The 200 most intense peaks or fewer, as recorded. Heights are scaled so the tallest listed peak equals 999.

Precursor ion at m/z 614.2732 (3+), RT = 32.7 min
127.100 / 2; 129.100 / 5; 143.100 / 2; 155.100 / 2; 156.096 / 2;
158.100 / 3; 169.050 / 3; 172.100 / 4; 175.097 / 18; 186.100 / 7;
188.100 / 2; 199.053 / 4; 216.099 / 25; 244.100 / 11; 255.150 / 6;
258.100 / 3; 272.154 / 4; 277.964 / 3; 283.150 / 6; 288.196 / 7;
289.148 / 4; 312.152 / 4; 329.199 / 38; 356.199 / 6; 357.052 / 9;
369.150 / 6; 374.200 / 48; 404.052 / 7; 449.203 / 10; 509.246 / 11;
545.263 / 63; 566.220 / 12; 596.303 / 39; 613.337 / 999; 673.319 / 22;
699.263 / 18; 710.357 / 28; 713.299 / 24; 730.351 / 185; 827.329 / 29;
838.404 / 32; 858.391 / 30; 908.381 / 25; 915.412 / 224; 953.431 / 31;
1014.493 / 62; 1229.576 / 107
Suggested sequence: [Carbamidomethyl]-ADSSGHSQVGQGQSEGPR
Probability correct: 0.65
Other contenders: something else (prob. 0.35)
Observed mass: 1839.798 Da
Peak labels: 216.099 a2 | 244.100 b2 | 255.150 y2-NH3 | 312.152 y3-NH3 | 329.199 y3 | 369.150 int(SSGH) | 449.203 y9-H2O++ | 545.263 y5 | 673.319 y6 | 699.263 b7 | 713.299 y7-NH3 | 730.351 y7 | 827.329 b8 | 858.391 y8 | 908.381 b9-H2O | 915.412 y9 | 1014.493 y10 | 1229.576 y12

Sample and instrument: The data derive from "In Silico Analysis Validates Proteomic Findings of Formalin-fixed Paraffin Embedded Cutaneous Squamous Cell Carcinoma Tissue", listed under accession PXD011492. Organism: Homo sapiens. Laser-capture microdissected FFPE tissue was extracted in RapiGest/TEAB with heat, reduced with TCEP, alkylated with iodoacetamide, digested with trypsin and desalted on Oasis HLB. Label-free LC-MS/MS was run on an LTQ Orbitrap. Recorded for this sample: material: skin tissue, formalin-fixed paraffin-embedded, laser-capture microdissected; clinical group: normal skin. Proteins were cut into peptides with trypsin. Source instrument: LTQ Orbitrap.